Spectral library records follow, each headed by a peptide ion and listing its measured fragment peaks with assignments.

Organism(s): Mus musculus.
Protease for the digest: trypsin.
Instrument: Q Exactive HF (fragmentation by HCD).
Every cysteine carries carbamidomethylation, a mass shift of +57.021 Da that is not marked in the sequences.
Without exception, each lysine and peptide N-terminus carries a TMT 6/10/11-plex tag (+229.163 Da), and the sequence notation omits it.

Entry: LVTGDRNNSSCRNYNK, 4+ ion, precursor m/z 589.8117
mz=133.043 h=8 label=imm(C(cam)); mz=136.076 h=32 label=imm(Y); mz=158.137 h=4; mz=160.144 h=5;
mz=161.141 h=7; mz=173.150 h=5; mz=185.165 h=2; mz=186.153 h=6;
mz=188.160 h=6; mz=189.136 h=6; mz=194.093 h=2; mz=212.104 h=2;
mz=213.932 h=3; mz=213.939 h=19; mz=213.961 h=4; mz=213.966 h=4;
mz=213.970 h=4; mz=230.171 h=100 label=cleaved tag; mz=230.177 h=10; mz=247.178 h=5;
mz=248.181 h=28; mz=248.188 h=3; mz=254.125 h=3; mz=255.109 h=2;
mz=300.113 h=4; mz=301.423 h=6; mz=313.244 h=2; mz=315.259 h=13 label=a1;
mz=336.956 h=2; mz=343.254 h=28 label=b1; mz=368.983 h=5; mz=376.276 h=22 label=y1;
mz=442.323 h=24 label=b2; mz=473.293 h=5 label=y2-NH3; mz=490.319 h=23 label=y2; mz=536.311 h=3;
mz=543.370 h=7 label=b3; mz=548.276 h=6; mz=550.809 h=2; mz=600.393 h=2 label=b4;
mz=613.976 h=2; mz=629.315 h=5 label=y8²⁺; mz=637.340 h=2 label=b10²⁺; mz=653.384 h=11 label=y3;
mz=661.654 h=3; mz=663.367 h=2; mz=672.330 h=2; mz=686.337 h=5 label=y9²⁺;
mz=715.419 h=19 label=b5; mz=717.857 h=3; mz=725.868 h=2; mz=732.446 h=6;
mz=733.704 h=2; mz=734.039 h=4; mz=734.707 h=10; mz=743.858 h=5;
mz=767.424 h=8 label=y4; mz=773.396 h=4; mz=787.394 h=4; mz=844.415 h=6;
mz=854.495 h=4 label=b6-NH3; mz=949.941 h=4; mz=1021.991 h=2; mz=1022.489 h=4
How sure: 0.99

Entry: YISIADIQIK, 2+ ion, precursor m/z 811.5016
mz=120.081 h=3; mz=136.076 h=2 label=imm(Y); mz=173.128 h=3 label=internal IS-CO; mz=173.150 h=5;
mz=175.156 h=3; mz=176.160 h=6; mz=186.153 h=5; mz=188.160 h=9;
mz=201.123 h=7 label=internal IS; mz=213.654 h=3; mz=218.150 h=2; mz=228.134 h=2;
mz=229.118 h=2 label=internal DI; mz=229.167 h=2; mz=230.170 h=100 label=cleaved tag; mz=230.176 h=9;
mz=231.080 h=5; mz=242.150 h=4 label=internal IQ; mz=248.181 h=4; mz=272.160 h=2 label=internal SIA;
mz=296.197 h=2; mz=300.155 h=5 label=internal IAD; mz=357.177 h=2 label=internal DIQ; mz=365.238 h=25 label=a1;
mz=369.177 h=2; mz=376.275 h=39 label=y1; mz=385.244 h=2 label=internal ISIA; mz=387.187 h=5 label=internal SIAD;
mz=392.249 h=2; mz=393.233 h=56 label=b1; mz=428.214 h=3 label=internal ADIQ; mz=478.322 h=8 label=a2;
mz=482.260 h=3; mz=489.359 h=20 label=y2; mz=500.271 h=3; mz=506.317 h=25 label=b2;
mz=513.334 h=2; mz=549.360 h=2; mz=565.354 h=4 label=a3; mz=575.339 h=8 label=b3-H2O;
mz=593.350 h=33 label=b3; mz=599.408 h=2 label=y3-H2O; mz=600.391 h=5 label=y3-NH3; mz=617.418 h=13 label=y3;
mz=678.439 h=6 label=a4; mz=688.424 h=6 label=b4-H2O; mz=706.433 h=12 label=b4; mz=730.502 h=17 label=y4;
mz=777.471 h=8 label=b5; mz=820.514 h=2; mz=845.529 h=5 label=y5; mz=892.498 h=44 label=b6;
mz=916.566 h=8 label=y6; mz=977.588 h=2 label=a7; mz=1005.581 h=7 label=b7; mz=1022.608 h=2;
mz=1029.651 h=2 label=y7; mz=1116.683 h=6 label=y8; mz=1133.640 h=6 label=b8; mz=1229.766 h=3 label=y9;
mz=1246.726 h=2 label=b9; mz=1463.867 h=2; mz=1464.867 h=4; mz=1467.877 h=2
How sure: 0.99

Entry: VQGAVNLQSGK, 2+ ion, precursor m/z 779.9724
mz=120.081 h=4; mz=123.943 h=3; mz=125.355 h=4; mz=133.874 h=3;
mz=134.806 h=3; mz=136.587 h=3; mz=175.119 h=4; mz=176.160 h=4;
mz=179.388 h=3; mz=188.160 h=4; mz=213.930 h=49; mz=213.936 h=18;
mz=230.171 h=100 label=cleaved tag; mz=248.181 h=31; mz=262.029 h=3; mz=301.244 h=7 label=a1;
mz=301.425 h=27; mz=313.305 h=4; mz=329.239 h=17 label=b1; mz=343.255 h=4;
mz=356.572 h=3; mz=376.276 h=6 label=y1; mz=421.965 h=4; mz=433.298 h=5 label=y2;
mz=457.297 h=12 label=b2; mz=514.320 h=5 label=b3; mz=520.331 h=4 label=y3; mz=585.357 h=6 label=b4;
mz=684.426 h=5 label=b5; mz=751.226 h=4; mz=768.761 h=4; mz=798.470 h=7 label=b6;
mz=1317.739 h=4; mz=1387.444 h=4; mz=1403.812 h=5; mz=1448.003 h=3
How sure: 0.99